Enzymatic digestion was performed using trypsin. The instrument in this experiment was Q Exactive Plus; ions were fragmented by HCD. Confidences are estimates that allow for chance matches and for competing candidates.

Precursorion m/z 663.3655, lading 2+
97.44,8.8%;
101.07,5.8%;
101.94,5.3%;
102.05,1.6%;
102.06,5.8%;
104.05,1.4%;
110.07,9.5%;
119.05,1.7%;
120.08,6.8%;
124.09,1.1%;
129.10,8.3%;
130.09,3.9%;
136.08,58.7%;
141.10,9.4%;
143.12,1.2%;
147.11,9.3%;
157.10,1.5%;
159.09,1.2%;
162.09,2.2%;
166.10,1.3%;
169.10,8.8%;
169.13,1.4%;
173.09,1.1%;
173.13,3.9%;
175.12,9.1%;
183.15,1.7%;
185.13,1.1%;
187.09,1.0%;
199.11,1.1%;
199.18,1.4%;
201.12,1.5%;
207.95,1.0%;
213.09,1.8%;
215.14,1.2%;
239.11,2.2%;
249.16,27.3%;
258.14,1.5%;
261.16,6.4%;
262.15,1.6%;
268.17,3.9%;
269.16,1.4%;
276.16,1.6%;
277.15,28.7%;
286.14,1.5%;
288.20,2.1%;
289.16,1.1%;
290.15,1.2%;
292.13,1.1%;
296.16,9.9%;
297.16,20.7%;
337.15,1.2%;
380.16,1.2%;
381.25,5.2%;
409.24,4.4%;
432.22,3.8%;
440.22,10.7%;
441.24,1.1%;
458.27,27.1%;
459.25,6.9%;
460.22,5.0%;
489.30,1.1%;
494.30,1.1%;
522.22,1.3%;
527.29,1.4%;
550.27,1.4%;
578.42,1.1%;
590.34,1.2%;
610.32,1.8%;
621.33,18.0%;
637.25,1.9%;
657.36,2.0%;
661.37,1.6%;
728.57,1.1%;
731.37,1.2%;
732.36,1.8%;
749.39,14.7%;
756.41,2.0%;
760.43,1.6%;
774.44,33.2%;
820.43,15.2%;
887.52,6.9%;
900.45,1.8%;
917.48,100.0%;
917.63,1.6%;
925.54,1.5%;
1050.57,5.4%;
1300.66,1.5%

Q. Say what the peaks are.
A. y1 +R = 175.12, y2 +S = 262.15, y4 +PV = 458.27, y5 +Y = 621.33, y6 +Q = 749.39, y7 +A = 820.43, y8 +P = 917.48, y8++ = 459.25, b3 +(pyro)-QAL = 296.16, b4 +L = 409.24, y4-NH3 = 441.24, y6-NH3 = 732.36, y8-NH3 = 900.45, a3 = 268.17, a4 = 381.25, PA-CO internal = 141.10, PA internal = 169.10, AL internal = 185.13, QY internal = 292.13, PAQ internal = 297.16, PAQY internal = 460.22, imm(Q) = 101.07, imm(Y) = 136.08

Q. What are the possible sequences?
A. (pyro)-QALLPAQYPVSR
Confidence in the match: 99%

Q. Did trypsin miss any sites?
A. None were missed.

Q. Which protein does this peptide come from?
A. G protein-regulated inducer of neurite outgrowth 3 (Gprin3, Q8BWS5), residues 274 to 285.